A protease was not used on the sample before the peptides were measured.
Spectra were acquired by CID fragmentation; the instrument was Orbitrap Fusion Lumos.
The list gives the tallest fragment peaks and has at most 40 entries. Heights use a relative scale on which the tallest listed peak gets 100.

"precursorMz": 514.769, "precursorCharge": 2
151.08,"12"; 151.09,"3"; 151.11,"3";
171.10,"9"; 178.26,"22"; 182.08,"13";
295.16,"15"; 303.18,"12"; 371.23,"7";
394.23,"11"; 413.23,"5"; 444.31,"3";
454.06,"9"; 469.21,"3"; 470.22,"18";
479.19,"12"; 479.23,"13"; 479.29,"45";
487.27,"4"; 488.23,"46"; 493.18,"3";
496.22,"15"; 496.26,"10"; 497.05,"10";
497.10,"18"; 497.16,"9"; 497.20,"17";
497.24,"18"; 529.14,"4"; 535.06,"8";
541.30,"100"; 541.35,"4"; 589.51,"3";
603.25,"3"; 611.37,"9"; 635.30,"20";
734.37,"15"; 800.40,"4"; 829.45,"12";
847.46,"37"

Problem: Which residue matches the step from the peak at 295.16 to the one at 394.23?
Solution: The residue mass of valine (V) is 99.07, which matches the gap of 99.07.

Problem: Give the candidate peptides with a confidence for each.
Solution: SVDSVFVLY, confident, 99%

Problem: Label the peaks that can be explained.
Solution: y1 = 182.08 | y2 = 295.16 | y3 = 394.23 | b5-H2O = 470.22 | b5 = 488.23 | y4 = 541.30 | b6 = 635.30 | b7 = 734.37 | b8-H2O = 829.45 | b8 = 847.46

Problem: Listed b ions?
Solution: b5, b6, b7 and b8.

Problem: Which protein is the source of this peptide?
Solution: Nidogen-1 (NID1, P14543), residues 634 to 642.